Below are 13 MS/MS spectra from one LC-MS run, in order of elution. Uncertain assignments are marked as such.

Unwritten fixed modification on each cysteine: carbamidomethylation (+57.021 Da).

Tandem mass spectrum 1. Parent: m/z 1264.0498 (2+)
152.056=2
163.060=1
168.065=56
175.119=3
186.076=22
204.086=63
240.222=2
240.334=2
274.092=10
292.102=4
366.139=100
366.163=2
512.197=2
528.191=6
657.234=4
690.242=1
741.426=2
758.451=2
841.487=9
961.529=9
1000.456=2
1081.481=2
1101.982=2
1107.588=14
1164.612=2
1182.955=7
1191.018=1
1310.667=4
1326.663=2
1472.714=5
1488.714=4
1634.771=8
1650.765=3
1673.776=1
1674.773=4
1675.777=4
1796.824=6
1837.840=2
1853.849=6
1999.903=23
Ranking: none found

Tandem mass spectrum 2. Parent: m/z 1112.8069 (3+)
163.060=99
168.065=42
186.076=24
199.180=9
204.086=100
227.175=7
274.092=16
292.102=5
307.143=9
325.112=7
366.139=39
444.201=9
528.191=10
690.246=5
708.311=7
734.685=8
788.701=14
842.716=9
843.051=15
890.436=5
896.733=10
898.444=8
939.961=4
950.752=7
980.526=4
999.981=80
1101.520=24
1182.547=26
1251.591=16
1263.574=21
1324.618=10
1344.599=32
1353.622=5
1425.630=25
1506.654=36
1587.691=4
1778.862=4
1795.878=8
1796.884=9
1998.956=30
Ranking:
1) LLANYASQNITYHCK, glycosylated (about 1541 Da of glycan, composition uncertain), 90%
Peak identities:
163.060=99 <none>
168.065=42 <HexNAc-2H2O oxonium>
186.076=24 <HexNAc-H2O oxonium>
199.180=9 <a2>
204.086=100 <HexNAc oxonium>
227.175=7 <b2>
274.092=16 <none>
292.102=5 <none>
307.143=9 <y2>
325.112=7 <none>
366.139=39 <HexHexNAc oxonium>
444.201=9 <y3>
528.191=10 <Hex2HexNAc oxonium>
690.246=5 <none>
708.311=7 <y5>
734.685=8 <Y2 3+>
788.701=14 <Y3 3+>
842.716=9 <Y4 3+>
843.051=15 <Y4 3+ M+1>
890.436=5 <none>
896.733=10 <Y5 3+>
898.444=8 <Y0 2+>
939.961=4 <none>
950.752=7 <none>
980.526=4 <none>
999.981=80 <Y1 2+>
1101.520=24 <Y2 2+>
1182.547=26 <Y3 2+>
1251.591=16 <none>
1263.574=21 <Y4 2+>
1324.618=10 <none>
1344.599=32 <Y5 2+>
1353.622=5 <none>
1425.630=25 <none>
1506.654=36 <none>
1587.691=4 <none>
1778.862=4 <none>
1795.878=8 <Y0>
1796.884=9 <Y0 M+1>
1998.956=30 <Y1>

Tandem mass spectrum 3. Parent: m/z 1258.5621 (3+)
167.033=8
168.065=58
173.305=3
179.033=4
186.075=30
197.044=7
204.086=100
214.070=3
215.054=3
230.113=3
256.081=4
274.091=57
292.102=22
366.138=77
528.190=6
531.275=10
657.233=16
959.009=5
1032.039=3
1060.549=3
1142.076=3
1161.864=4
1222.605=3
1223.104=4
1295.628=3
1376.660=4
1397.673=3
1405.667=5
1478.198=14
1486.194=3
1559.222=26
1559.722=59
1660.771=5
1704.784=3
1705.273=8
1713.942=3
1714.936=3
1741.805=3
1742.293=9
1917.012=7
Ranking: unidentified

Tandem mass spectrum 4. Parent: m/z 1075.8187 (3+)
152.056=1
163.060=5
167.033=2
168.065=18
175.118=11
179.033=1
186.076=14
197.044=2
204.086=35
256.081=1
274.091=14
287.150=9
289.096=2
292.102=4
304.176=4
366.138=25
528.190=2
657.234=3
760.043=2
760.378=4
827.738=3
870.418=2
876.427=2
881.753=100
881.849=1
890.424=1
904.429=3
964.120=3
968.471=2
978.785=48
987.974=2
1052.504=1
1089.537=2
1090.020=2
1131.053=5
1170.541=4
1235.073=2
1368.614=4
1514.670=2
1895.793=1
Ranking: not identified

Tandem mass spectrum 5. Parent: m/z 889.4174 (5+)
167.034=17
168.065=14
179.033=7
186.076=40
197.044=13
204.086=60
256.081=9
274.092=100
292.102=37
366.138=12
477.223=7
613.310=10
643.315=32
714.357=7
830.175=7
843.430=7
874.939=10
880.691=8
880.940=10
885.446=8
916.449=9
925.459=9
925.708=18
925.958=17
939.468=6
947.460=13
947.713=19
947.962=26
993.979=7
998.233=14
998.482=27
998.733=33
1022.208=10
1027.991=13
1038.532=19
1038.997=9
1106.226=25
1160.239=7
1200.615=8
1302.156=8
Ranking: no confident match

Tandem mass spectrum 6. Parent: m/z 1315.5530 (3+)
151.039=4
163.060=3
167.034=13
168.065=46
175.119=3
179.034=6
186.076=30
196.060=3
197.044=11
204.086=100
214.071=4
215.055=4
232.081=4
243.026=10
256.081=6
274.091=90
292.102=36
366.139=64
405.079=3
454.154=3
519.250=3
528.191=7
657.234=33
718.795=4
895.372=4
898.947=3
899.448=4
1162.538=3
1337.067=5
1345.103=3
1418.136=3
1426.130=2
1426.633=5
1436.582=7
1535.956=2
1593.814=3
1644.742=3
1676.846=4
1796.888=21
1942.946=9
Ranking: no reliable match

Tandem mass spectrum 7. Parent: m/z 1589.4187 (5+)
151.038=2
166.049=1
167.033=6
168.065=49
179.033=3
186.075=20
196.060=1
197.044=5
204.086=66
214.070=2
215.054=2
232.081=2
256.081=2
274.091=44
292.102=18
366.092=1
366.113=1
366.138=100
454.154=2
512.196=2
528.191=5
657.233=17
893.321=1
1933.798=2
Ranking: no reliable match

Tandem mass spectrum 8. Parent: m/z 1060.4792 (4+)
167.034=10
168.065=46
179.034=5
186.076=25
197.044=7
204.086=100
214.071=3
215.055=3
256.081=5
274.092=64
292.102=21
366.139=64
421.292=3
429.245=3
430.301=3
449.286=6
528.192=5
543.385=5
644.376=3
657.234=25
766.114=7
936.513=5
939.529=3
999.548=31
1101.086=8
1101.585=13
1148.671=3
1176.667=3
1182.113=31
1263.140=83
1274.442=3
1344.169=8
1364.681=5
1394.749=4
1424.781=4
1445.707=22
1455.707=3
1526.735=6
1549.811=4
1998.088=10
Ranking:
1) VVLHPNYSQVDIGLIK with an N-glycan of about 2442 Da, composition not settled, taking the precursor as the M+2 isotope peak, 90%
Peak identities:
167.034=10 <none>
168.065=46 <HexNAc-2H2O oxonium>
179.034=5 <none>
186.076=25 <HexNAc-H2O oxonium>
197.044=7 <none>
204.086=100 <HexNAc oxonium>
214.071=3 <none>
215.055=3 <none>
256.081=5 <none>
274.092=64 <none>
292.102=21 <none>
366.139=64 <HexHexNAc oxonium>
421.292=3 <a4>
429.245=3 <none>
430.301=3 <y4>
449.286=6 <b4>
528.192=5 <Hex2HexNAc oxonium>
543.385=5 <y5>
644.376=3 <none>
657.234=25 <none>
766.114=7 <none>
936.513=5 <none>
939.529=3 <none>
999.548=31 <Y1 2+>
1101.086=8 <Y2 2+>
1101.585=13 <Y2 2+ M+1>
1148.671=3 <none>
1176.667=3 <none>
1182.113=31 <Y3 2+>
1263.140=83 <Y4 2+>
1274.442=3 <none>
1344.169=8 <Y5 2+>
1364.681=5 <none>
1394.749=4 <none>
1424.781=4 <none>
1445.707=22 <none>
1455.707=3 <none>
1526.735=6 <none>
1549.811=4 <none>
1998.088=10 <Y1>

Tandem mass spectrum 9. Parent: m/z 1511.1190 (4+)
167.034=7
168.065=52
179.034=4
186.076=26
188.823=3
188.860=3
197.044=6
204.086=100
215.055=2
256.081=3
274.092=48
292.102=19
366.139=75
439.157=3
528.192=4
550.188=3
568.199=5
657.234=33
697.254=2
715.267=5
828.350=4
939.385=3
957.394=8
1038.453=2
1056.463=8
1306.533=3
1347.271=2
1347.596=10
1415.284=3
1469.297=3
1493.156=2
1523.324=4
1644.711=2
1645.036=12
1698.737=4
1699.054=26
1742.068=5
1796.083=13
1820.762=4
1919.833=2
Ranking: no reliable match

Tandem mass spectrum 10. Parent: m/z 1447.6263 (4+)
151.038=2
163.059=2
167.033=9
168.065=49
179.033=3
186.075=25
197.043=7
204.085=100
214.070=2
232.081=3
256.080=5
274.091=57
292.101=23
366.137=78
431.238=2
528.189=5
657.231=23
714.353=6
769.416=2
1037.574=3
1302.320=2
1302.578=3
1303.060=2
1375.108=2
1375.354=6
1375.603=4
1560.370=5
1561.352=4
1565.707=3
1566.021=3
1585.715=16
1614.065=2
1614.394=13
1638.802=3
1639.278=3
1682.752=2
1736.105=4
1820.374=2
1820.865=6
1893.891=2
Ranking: not identified

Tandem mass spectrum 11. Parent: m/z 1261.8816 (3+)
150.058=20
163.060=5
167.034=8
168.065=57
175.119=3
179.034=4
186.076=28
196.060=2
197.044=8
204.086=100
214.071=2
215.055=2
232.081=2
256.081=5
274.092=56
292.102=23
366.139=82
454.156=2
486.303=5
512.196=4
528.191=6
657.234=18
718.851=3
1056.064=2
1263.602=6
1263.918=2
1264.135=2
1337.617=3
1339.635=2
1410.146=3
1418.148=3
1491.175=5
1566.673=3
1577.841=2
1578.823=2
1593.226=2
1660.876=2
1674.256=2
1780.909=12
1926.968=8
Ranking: none found

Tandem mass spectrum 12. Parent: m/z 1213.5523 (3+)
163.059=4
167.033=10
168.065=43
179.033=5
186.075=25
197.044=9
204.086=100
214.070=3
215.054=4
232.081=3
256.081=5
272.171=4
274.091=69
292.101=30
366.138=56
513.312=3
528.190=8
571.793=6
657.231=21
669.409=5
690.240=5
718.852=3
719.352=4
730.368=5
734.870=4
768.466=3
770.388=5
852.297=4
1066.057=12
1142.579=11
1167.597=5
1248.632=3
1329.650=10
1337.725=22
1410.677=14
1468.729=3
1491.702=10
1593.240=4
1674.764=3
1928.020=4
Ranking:
1) LN[Glycan:HexNAc3Hex5NeuAc1]YSLPTGQWVGVQLPR, 90%
Calculated mass: 3637.6292 Da | Explained intensity: 79%
Peak identities:
163.059=4 <none>
167.033=10 <none>
168.065=43 <HexNAc-2H2O oxonium>
179.033=5 <none>
186.075=25 <HexNAc-H2O oxonium>
197.044=9 <none>
204.086=100 <HexNAc oxonium>
214.070=3 <none>
215.054=4 <none>
232.081=3 <none>
256.081=5 <none>
272.171=4 <y2>
274.091=69 <NeuAc-H2O oxonium>
292.101=30 <NeuAc oxonium>
366.138=56 <HexHexNAc oxonium>
513.312=3 <y4>
528.190=8 <Hex2HexNAc oxonium>
571.793=6 <none>
657.231=21 <HexHexNAcNeuAc oxonium>
669.409=5 <none>
690.240=5 <none>
718.852=3 <none>
719.352=4 <none>
730.368=5 <none>
734.870=4 <none>
768.466=3 <y7>
770.388=5 <none>
852.297=4 <none>
1066.057=12 <Y1 2+>
1142.579=11 <none>
1167.597=5 <Y2 2+>
1248.632=3 <Y3 2+>
1329.650=10 <Y4 2+>
1337.725=22 <y12>
1410.677=14 <Y5 2+>
1468.729=3 <none>
1491.702=10 <none>
1593.240=4 <none>
1674.764=3 <none>
1928.020=4 <Y0>

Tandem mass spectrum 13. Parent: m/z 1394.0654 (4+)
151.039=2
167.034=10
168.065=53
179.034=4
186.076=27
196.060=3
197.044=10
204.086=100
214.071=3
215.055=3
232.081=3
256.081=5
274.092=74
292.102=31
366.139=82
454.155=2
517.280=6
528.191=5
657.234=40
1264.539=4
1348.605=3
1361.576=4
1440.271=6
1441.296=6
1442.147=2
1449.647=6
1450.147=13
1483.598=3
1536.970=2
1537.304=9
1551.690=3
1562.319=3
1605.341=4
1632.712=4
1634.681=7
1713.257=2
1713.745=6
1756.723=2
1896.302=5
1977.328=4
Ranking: no confident match

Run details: Protease: trypsin. Fragmentation: HCD.